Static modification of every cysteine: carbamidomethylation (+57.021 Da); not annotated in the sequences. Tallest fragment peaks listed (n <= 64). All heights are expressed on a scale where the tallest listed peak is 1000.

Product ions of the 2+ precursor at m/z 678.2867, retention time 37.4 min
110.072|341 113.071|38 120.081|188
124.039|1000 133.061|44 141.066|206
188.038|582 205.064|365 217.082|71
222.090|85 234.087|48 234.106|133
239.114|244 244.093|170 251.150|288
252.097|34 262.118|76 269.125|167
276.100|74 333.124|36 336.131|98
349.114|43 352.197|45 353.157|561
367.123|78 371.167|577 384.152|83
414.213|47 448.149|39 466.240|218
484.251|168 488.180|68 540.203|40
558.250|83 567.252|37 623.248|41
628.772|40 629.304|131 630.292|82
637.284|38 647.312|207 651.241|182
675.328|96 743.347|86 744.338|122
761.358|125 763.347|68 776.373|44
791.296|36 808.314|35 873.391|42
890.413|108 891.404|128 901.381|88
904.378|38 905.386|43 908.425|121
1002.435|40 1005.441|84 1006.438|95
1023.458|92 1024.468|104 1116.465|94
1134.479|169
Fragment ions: 133.061: y1, 234.106: y2, 371.167: y3, 484.251: y4, 647.312: y5, 761.358: y6, 908.425: y7, 1023.458: y8, 205.064: b2, 333.124: b3, 448.149: b4, 217.082: y2-NH3, 353.157: y3-H2O, 466.240: y4-H2O, 629.304: y5-H2O, 630.292: y5-NH3, 743.347: y6-H2O, 744.338: y6-NH3, 890.413: y7-H2O, 891.404: y7-NH3, 1005.441: y8-H2O, 1134.479: y9-NH3, 567.252: y9-H2O^2+, 141.066: b2-CH4SO, 269.125: b3-CH4SO, 384.152: b4-CH4SO, 239.114: internal HT, 244.093: internal QD, 251.150: internal LH, 262.118: internal FN, 276.100: internal M[+15.9949]Q, 352.197: internal LHT, 414.213: internal YLH, 110.072: imm. H, 120.081: imm. F, 1006.438: y8-H2O iso1, 1024.468: y8 iso1
First choice: GM[+15.9949]QDFNYLHTN
Confidence: 0.99
Formula: C58H82N16O20S; Calculated monoisotopic mass: 1354.5612 Da; Error: -1.7 ppm; Explained intensity: 65%; Bond coverage: 9 of 10; Order taken from the database: G1-M2

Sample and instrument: Organism of origin: Homo sapiens. Fragmentation was done with HCD.